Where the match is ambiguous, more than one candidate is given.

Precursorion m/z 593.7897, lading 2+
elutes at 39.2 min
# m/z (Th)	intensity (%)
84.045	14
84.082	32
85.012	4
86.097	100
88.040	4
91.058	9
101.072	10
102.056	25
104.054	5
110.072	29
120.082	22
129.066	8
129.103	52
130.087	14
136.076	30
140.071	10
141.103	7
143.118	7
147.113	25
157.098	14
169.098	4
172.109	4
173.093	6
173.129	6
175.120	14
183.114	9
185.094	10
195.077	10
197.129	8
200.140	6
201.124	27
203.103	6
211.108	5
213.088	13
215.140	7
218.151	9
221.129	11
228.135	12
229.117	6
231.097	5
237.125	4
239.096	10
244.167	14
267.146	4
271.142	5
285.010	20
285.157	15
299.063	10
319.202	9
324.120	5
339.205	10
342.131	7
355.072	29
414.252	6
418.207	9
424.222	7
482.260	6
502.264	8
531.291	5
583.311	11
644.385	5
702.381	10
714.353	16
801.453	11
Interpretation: ETEIMTYTAK
Confidence: 99%
Chemical formula: C51H83N11O19S | Calculated mass: 1185.5587 Da | Precursor error: +5.1 ppm | Cleavages seen: 7 of 9 | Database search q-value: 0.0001 | Species: Kuenenia stuttgartiensis
Annotation:
84.05  immonium E-H2O
84.08  immonium K-NH3
86.10  immonium L/I
102.06  a1
104.05  immonium M
129.10  y1-H2O
130.09  y1-NH3
136.08  immonium Y
147.11  y1
200.14  y2-H2O
201.12  y2-NH3
203.10  a2
213.09  b2-H2O
218.15  y2
231.10  b2
319.20  y3
342.13  b3-H2O
482.26  y4
583.31  y5
714.35  y6

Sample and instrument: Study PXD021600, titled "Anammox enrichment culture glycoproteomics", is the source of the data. The study's record names Candidatus Kuenenia stuttgartensis and Candidatus Brocadia sapporoensis. The sample: material: enrichment culture biomass. Proteins were cut into peptides with trypsin. The measurements used Q Exactive as the mass spectrometer and HCD for fragmentation.